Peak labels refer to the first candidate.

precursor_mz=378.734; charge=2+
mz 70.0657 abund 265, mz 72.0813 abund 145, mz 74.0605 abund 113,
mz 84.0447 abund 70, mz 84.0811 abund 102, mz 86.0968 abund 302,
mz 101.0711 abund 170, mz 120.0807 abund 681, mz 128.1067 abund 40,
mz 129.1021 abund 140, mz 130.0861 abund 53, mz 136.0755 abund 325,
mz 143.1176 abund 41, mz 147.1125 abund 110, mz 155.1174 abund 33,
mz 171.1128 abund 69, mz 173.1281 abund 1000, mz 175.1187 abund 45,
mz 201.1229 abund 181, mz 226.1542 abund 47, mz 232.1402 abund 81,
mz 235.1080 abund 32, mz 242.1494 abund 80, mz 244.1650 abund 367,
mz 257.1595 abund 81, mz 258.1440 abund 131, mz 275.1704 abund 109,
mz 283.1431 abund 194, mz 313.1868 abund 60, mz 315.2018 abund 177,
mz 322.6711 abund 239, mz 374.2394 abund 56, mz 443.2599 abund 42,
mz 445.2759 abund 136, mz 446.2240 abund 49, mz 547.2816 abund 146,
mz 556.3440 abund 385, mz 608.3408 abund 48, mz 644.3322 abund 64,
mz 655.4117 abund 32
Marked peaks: 147.1125: y1 +K, 244.1650: y2 +P, 315.2018: y3 +A, 443.2599: y4 +Q, 556.3440: y5 +L, 655.4117: y6 +V, 201.1229: b2 +TV, 129.1021: y1-H2O, 130.0861: y1-NH3, 226.1542: y2-H2O, 74.0605: a1, 173.1281: a2, 242.1494: internal LQ, 313.1868: internal LQA, 70.0657: imm(P), 72.0813: imm(V), 84.0447: imm(Q-NH3), 84.0811: imm(K-NH3), 86.0968: imm(L/I), 101.0711: imm(Q)
Interpretation: TVLQAPK
Confidence: 0.99
Modified residues: none
Molecular formula: C34H61N9O10
Theoretical neutral mass: 755.4541 Da
Share of listed intensity explained: 60%
Protein: Epithelial splicing regulatory protein 2 (Esrp2, Q8K0G8)
Location: 706-712
Taxon: Mus musculus

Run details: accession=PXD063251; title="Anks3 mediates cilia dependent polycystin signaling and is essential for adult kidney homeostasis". The sample is from Mus musculus. Recorded for this sample: strain: Pkd1 flox/flox; Pax8rtTA; TetOCre; material: primary kidney cell culture; extract: anti-Anks3 immunoprecipitate, 75 kDa gel band. Proteolysis was carried out with trypsin. The mass spectrometer used for acquisition was Q Exactive Plus.